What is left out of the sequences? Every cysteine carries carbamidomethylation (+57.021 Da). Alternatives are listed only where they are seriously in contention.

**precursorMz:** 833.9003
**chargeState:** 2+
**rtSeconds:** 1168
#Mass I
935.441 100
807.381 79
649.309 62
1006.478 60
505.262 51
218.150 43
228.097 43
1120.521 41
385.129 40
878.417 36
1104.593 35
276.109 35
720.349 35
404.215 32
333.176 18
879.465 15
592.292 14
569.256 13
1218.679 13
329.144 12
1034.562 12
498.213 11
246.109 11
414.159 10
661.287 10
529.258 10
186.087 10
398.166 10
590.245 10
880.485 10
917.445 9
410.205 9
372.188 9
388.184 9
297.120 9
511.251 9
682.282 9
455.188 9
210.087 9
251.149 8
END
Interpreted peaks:
218.15,y_2 +AK
333.18,y_3 +D
404.22,y_4 +A
505.26,y_5 +T
592.29,y_6 +S
649.31,y_7 +G
720.35,y_8 +A
807.38,y_9 +S
878.42,y_10 +A
935.44,y_11 +G
1006.48,y_12 +A
1120.52,y_13 +N
329.14,b_4-H2O
529.26,b_6-H2O
186.09,internal NA
228.10,internal STG-H2O
246.11,internal STG
372.19,internal GSLN
Candidate: TSTGSLNAGASAGSTADAK, probability 98%
Theoretical neutral mass: 1665.7806 Da
Precursor mass error: +3.3 ppm
Matched intensity: 69%
Cleavages seen: 12 of 18
Protein: SPRY domain-containing protein (LMXM_30_1370, E9B1T5)
Protein positions: 198-216
Species: Leishmania mexicana
Precursor neutral mass: 1665.786 Da
Stretches of unproven order: T1-L6, A18-K19

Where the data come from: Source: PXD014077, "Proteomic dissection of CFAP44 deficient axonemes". Organism: Leishmania mexicana MHOM/GT/2001/U1103. Recorded for this sample: strain: MHOM/GT/2001/U1103 Cas9 T7; material: flagellar skeletons (axonemes) of promastigotes; genotype: parental (Cas9 T7); extract: detergent- and salt-insoluble flagellar skeleton fraction. Proteolysis was carried out with trypsin. Spectra were acquired by HCD fragmentation; the instrument was Q Exactive.